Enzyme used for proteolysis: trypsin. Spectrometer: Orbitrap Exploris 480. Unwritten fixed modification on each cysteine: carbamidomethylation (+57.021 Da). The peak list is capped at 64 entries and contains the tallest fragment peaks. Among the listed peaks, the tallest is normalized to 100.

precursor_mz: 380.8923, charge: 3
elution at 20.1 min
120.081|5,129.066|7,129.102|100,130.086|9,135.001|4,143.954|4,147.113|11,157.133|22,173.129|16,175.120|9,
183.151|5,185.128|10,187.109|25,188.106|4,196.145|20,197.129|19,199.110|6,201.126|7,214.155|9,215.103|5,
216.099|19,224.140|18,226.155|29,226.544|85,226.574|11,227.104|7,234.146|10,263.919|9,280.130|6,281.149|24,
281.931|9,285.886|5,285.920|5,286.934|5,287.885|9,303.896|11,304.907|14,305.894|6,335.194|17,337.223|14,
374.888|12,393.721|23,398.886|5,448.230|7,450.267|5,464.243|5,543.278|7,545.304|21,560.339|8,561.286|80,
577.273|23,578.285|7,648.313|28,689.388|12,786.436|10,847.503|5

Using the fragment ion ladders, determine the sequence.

Precursor m/z = 380.8923, charge = 3+, neutral mass = 1139.655 Da.

Reading the y ions from the C-terminus, with water plus a proton (19.018) as the start:
y1 147.113: +128.095 = K
y2 234.146: +87.033 = S
y3 335.194: +101.048 = T
y4 464.243: +129.049 = E
y5 561.286: +97.043 = P
y6 689.388: +128.102 = K
y7 786.436: +97.048 = P
How far from the last y ion to MH+? 354.23 = a gap of unknown composition

That gives (354.23 Da)PKPETSK; these steps do not settle the rest.

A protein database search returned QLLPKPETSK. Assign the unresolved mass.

- QLL: calculated 354.227, observed 354.23
Total: 1139.655 Da calculated, 1139.655 Da from the precursor.

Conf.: 99%
Labelled peaks: y1 +K at 147.113, y2 +S at 234.146, y3 +T at 335.194, y4 +E at 464.243, y5 +P at 561.286, y5²⁺ at 281.149, y6 +K at 689.388, y7 +P at 786.436, y7²⁺ at 393.721, y8²⁺ +L at 450.267, y1-H2O at 129.102, y1-NH3 at 130.086, y5-H2O at 543.278, b2-H2O at 224.140, b3-H2O at 337.223, a2 at 214.155, p-H2O³⁺ at 374.888